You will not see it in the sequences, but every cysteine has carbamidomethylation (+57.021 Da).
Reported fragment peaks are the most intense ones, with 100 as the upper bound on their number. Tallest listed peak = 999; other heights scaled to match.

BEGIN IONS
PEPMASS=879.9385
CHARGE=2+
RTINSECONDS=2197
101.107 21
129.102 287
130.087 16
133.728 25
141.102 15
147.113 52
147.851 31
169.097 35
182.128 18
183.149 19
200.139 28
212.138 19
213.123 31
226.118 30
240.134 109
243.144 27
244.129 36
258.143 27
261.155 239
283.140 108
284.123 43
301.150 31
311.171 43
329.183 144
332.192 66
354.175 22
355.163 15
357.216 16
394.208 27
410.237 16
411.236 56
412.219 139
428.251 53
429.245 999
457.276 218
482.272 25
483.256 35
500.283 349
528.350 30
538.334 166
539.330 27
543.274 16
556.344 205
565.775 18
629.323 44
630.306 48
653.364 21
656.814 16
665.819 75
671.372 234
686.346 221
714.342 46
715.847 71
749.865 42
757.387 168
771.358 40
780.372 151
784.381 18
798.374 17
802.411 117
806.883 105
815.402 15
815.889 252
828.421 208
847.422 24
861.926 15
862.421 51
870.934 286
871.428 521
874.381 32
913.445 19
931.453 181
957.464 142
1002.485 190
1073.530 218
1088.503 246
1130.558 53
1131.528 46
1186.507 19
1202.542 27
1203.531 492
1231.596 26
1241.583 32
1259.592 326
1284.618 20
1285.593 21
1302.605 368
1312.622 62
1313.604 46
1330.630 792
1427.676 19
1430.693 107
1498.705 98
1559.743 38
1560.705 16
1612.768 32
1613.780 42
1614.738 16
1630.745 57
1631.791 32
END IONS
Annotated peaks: 147.113 (y1), 261.155 (y2), 332.192 (y3), 429.245 (y4), 500.283 (y5), 629.323 (y6), 686.346 (y7), 757.387 (y8), 828.421 (y9), 957.464 (y10), 1088.503 (y11), 1203.531 (y12), 1302.605 (y13), 1430.693 (y14), 715.847 (y14++), 1559.743 (y15), 780.372 (y15++), 815.889 (y16++), 200.139 (b2), 329.183 (b3), 457.276 (b4), 556.344 (b5), 671.372 (b6), 802.411 (b7), 931.453 (b8), 1002.485 (b9), 1073.530 (b10), 1130.558 (b11), 565.775 (b11++), 1259.592 (b12), 630.306 (b12++), 1330.630 (b13), 665.819 (b13++), 1427.676 (b14), 714.342 (b14++), 1498.705 (b15), 749.865 (b15++), 1612.768 (b16), 806.883 (b16++), 129.102 (y1-H2O), 130.087 (y1-NH3), 243.144 (y2-H2O), 244.129 (y2-NH3), 411.236 (y4-H2O), 412.219 (y4-NH3), 483.256 (y5-NH3), 1186.507 (y12-NH3), 771.358 (y15-H2O++), 182.128 (b2-H2O), 311.171 (b3-H2O), 538.334 (b5-H2O), 653.364 (b6-H2O), 913.445 (b8-H2O), 1241.583 (b12-H2O), 1312.622 (b13-H2O), 1313.604 (b13-NH3), 656.814 (b13-H2O++), 798.374 (b16-NH3++), 101.107 (a1), 528.350 (a5), 1231.596 (a12), 870.934 (prec-H2O++), 871.428 (prec-NH3++), 141.102 (int. AP-CO), 169.097 (int. AP), 240.134 (int. APA), 258.143 (int. EK), 283.140 (int. PAN), 354.175 (int. APAN), 355.163 (int. GEAP), 357.216 (int. EKV), 428.251 (int. AEKV), 1613.780 (b16 M+1)
Sequences that fit:
- KAEKVDMEAAGEAPANK	99%
Explained intensity: 93%; Cleavages seen: 16 of 16; Precursor neutral mass: 1757.862 Da

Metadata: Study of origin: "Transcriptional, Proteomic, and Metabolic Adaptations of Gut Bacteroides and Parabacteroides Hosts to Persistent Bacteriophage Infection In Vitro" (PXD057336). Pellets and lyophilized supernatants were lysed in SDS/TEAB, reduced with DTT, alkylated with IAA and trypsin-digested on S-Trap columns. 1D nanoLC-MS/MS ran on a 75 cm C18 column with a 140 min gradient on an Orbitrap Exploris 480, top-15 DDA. The protease used was trypsin. Precursors were fragmented using HCD; instrument: Orbitrap Exploris 480.